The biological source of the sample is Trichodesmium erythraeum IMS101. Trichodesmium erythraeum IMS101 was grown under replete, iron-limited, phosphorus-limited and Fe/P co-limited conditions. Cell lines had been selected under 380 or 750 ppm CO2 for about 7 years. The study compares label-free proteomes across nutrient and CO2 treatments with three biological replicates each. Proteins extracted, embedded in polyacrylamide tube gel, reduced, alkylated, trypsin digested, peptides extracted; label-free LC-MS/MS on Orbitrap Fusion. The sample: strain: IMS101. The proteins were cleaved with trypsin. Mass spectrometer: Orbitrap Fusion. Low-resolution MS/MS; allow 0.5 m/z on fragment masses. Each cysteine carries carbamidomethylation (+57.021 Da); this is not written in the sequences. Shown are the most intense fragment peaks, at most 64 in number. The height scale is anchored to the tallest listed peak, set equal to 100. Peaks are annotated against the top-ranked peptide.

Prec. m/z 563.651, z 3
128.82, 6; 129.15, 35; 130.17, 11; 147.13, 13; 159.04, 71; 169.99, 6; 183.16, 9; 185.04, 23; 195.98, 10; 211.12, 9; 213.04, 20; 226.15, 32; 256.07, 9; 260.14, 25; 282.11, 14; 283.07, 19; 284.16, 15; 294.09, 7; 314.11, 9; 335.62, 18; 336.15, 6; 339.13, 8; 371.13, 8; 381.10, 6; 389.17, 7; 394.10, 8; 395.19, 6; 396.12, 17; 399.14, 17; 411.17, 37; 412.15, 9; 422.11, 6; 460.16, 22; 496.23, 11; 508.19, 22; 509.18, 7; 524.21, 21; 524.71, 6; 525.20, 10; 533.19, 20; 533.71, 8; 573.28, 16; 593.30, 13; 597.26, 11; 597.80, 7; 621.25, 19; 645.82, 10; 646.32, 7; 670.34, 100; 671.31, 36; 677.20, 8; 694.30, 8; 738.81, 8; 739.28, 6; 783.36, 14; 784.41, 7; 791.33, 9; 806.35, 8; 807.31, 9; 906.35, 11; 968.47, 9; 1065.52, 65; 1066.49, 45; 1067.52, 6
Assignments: 147.13 -> y1, 260.14 -> y2, 389.17 -> y3, 460.16 -> y4, 573.28 -> y5, 670.34 -> y6, 335.62 -> y6^2+, 783.36 -> y7, 968.47 -> y9, 1065.52 -> y10, 533.19 -> y10^2+, 597.26 -> y11^2+, 645.82 -> y12^2+, 738.81 -> y13^2+, 213.04 -> b2, 399.14 -> b3, 496.23 -> b4, 906.35 -> b8, 129.15 -> y1-H2O, 524.21 -> y10-H2O^2+, 185.04 -> a2, 159.04 -> immonium W, 671.31 -> y6 13C, 784.41 -> y7 13C, 1066.49 -> y10 13C
Leading candidate: DPWPKPGQLPLAELK [near certain]
Mods: none; Molecular formula: C80H125N19O21; Monoisotopic mass: 1687.9297 Da; Bonds covered: 12 of 14; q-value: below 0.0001; Observed mass: 1687.931 Da; Order not shown by the fragments: D1-P2, G7-Q8